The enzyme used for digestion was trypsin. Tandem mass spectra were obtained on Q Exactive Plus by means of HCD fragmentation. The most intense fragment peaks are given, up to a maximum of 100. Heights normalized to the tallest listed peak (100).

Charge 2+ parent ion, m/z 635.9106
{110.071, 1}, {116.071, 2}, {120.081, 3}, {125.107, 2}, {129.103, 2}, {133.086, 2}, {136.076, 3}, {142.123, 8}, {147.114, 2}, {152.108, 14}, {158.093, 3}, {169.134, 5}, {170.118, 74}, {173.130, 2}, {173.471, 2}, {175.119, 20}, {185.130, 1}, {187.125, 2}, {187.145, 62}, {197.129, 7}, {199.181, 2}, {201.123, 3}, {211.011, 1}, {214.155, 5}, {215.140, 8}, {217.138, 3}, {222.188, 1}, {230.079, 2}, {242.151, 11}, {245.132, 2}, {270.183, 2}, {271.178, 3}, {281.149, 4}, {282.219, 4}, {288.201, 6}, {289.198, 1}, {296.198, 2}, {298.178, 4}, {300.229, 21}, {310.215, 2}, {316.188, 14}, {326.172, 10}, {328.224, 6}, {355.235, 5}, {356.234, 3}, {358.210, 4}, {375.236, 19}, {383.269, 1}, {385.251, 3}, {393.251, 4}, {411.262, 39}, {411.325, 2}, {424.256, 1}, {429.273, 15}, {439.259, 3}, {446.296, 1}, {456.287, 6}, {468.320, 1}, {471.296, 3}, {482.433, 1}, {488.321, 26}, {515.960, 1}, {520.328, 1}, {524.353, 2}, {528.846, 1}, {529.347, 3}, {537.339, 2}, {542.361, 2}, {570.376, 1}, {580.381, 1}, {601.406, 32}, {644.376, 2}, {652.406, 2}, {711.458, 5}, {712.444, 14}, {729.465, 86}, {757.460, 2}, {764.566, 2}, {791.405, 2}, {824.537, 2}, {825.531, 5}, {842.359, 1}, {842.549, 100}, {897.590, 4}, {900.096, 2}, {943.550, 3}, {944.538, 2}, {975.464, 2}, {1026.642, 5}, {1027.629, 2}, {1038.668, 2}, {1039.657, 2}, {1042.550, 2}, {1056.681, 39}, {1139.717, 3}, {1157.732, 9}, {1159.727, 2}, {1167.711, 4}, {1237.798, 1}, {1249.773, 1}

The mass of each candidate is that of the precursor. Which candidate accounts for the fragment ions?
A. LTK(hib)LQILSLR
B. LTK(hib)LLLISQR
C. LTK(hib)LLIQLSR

LTK(hib)LQILSLR, option A. b and y ions that find a matching peak: 13 for A, 10 for B and 11 for C.

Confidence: good
Fragment ions:
| m/z | ion |
|---|---|
| 158.093 | y1-17 |
| 173.130 | internal LS-28 |
| 175.119 | y1 |
| 187.145 | a2 |
| 197.129 | b2-18 |
| 201.123 | internal LS |
| 214.155 | internal LQ-28 |
| 215.140 | b2 |
| 242.151 | internal LQ |
| 271.178 | y2-17 |
| 288.201 | y2 |
| 298.178 | internal TK(hib)-18 |
| 300.229 | internal K(hib)L-28 |
| 316.188 | internal TK(hib) |
| 328.224 | internal K(hib)L |
| 355.235 | internal LQI |
| 356.234 | y6-18^2 |
| 358.210 | y3-17 |
| 375.236 | y3 |
| 411.262 | b3-18 |
| 429.273 | b3 |
| 468.320 | internal LQIL |
| 471.296 | y4-17 |
| 488.321 | y4 |
| 520.328 | y8-17^2 |
| 528.846 | y8^2 |
| 542.361 | b4 |
| 601.406 | y5 |
| 652.406 | b5-18 |
| 711.458 | y6-18 |
| 712.444 | y6-17 |
| 729.465 | y6 |
| 824.537 | y7-18 |
| 842.549 | y7 |
| 1038.668 | y8-18 |
| 1039.657 | y8-17 |
| 1056.681 | y8 |
| 1139.717 | y9-18 |
| 1157.732 | y9 |